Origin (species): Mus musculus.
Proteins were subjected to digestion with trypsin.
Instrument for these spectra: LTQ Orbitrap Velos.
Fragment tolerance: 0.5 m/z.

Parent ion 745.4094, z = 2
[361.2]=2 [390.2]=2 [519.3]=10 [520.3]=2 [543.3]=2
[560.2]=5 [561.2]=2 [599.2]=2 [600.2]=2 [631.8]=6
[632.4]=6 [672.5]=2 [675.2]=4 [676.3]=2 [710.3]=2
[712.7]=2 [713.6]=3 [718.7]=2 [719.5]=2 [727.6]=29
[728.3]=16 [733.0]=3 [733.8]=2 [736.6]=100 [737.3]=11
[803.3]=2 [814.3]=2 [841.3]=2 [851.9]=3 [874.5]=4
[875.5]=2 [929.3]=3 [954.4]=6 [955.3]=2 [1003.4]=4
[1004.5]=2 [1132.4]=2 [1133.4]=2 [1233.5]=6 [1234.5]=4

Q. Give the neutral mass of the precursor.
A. That works out to 1488.804 Da: (m/z − 1.00728) × 2.

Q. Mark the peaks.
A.
361.2 y(3)
519.3 y(5)
632.4 y(6)
874.5 y(8)
1003.4 y(9)
1132.4 y(10)
1233.5 y(11)
599.2 b(5)-NH3
954.4 b(8)-NH3
728.3 y(7)-NH3 or b(6)-NH3
736.6 parent-H2O^2+
520.3 y(5) isotope
875.5 y(8) isotope
955.3 b(8)-NH3 isotope
1004.5 y(9) isotope
1133.4 y(10) isotope
1234.5 y(11) isotope

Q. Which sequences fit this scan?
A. QKTEEELLGTTLK
Chance of being right: 99%

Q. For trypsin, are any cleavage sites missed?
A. It contains 1, located after K2.